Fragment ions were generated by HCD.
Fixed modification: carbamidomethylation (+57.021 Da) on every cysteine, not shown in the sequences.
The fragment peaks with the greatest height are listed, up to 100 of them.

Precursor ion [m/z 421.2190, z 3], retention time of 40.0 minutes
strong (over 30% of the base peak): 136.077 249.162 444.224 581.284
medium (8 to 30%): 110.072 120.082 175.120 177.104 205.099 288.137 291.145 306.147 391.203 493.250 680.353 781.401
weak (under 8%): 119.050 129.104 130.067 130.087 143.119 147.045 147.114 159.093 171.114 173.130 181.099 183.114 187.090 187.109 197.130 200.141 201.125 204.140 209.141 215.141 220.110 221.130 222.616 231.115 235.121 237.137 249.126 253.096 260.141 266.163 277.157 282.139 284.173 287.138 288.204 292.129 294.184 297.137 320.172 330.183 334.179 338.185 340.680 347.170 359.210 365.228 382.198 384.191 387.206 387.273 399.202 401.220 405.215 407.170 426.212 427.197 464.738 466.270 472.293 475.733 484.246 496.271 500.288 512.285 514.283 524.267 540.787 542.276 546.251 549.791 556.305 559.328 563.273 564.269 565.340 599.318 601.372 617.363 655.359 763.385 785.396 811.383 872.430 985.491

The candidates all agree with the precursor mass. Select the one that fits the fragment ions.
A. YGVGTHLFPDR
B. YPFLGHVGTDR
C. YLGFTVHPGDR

Select C (YLGFTVHPGDR). Matches among the b and y ions: 3 for A, 2 for B and 16 for C.

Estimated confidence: 99%
Annotation:
- 110.072: immonium H
- 120.082: immonium F
- 136.077: immonium Y
- 143.119: int LG-CO
- 171.114: int LG
- 173.130: int TV-CO
- 175.120: y1
- 177.104: int GF-CO
- 183.114: int TV-H2O
- 201.125: int TV
- 205.099: int GF
- 209.141: int VH-CO
- 221.130: int FT-CO
- 222.616: y4 2+
- 231.115: int FT-H2O
- 235.121: int HP
- 237.137: int VH
- 249.126: int FT
- 249.162: a2
- 277.157: b2
- 282.139: y5-H2O 2+
- 288.137: int GFT-H2O
- 291.145: y5 2+
- 306.147: int GFT
- 320.172: int TVH-H2O
- 334.179: b3
- 338.185: int TVH
- 340.680: y6 2+
- 347.170: y3
- 382.198: y7-H2O 2+
- 391.203: y7 2+
- 405.215: int GFTV
- 407.170: int HPGD
- 426.212: y4-H2O
- 427.197: y4-NH3
- 444.224: y4
- 464.738: y8 2+
- 484.246: y9-H2O 2+
- 493.250: y9 2+
- 540.787: y10-H2O 2+
- 549.791: y10 2+
- 563.273: y5-H2O
- 581.284: y5
- 680.353: y6
- 763.385: y7-H2O
- 781.401: y7
- 985.491: y9